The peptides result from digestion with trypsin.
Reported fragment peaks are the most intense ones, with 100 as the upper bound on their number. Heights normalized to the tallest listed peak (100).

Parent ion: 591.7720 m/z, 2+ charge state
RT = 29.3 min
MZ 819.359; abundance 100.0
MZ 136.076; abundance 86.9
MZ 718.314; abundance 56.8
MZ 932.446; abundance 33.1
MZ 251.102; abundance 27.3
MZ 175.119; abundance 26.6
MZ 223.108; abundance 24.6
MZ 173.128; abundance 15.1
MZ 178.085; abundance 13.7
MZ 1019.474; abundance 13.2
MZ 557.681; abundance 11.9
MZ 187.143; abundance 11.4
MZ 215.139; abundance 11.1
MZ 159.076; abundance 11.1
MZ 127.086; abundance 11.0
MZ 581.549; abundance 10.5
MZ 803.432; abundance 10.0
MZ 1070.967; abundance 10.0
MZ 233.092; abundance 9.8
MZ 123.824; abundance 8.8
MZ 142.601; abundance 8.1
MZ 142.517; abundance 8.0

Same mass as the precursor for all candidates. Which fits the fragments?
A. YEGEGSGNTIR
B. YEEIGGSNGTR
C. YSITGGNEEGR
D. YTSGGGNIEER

C (YSITGGNEEGR). Matched b and y ions stand at 2 for A, 2 for B, 6 for C and 2 for D.

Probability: 99%
Ions assigned:
mz,ion
136.076,Imm-Y
159.076,TG internal
175.119,y1
187.143,IT-28 internal
215.139,IT internal
223.108,a2
233.092,b2-18
251.102,b2
718.314,y7
819.359,y8
932.446,y9
1019.474,y10